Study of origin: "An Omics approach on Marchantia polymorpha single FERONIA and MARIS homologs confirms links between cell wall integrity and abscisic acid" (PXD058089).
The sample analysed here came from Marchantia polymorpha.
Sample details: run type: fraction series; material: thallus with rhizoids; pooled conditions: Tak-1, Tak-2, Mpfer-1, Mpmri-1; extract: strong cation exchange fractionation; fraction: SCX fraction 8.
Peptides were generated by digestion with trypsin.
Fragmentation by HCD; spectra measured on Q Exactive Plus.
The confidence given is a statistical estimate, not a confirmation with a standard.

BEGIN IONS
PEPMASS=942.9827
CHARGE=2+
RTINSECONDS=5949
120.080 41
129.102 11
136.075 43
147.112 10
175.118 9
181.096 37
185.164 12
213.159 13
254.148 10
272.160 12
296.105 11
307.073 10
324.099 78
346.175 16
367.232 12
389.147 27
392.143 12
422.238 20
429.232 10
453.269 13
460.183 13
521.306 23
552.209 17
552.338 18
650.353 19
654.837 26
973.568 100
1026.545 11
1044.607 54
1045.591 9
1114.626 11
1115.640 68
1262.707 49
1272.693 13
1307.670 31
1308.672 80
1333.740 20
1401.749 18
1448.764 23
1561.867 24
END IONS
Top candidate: YC[Carbamidomethyl]LDAFAAPLLEVFQK [confident]
Elemental formula: C89H133N19O24S; Calculated mass: 1883.9492 Da; Precursor error: +0.9 ppm; Intensity explained: 66%; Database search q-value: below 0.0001; Measured neutral mass: 1883.951 Da; Stretches of unproven order: Y1-C2, P9-L11, F14-Q15
Explained peaks:
147.112 → y1
422.238 → y3
521.306 → y4
650.353 → y5
973.568 → y8
1044.607 → y9
1115.640 → y10
1262.707 → y11
1333.740 → y12
1448.764 → y13
1561.867 → y14
324.099 → b2
552.209 → b4
129.102 → y1-H2O
296.105 → a2
389.147 → int(C[Carbamidomethyl]LD)
453.269 → int(PLLE)
460.183 → int(C[Carbamidomethyl]LDA)
552.338 → int(PLLEV)
120.080 → immonium F
136.075 → immonium Y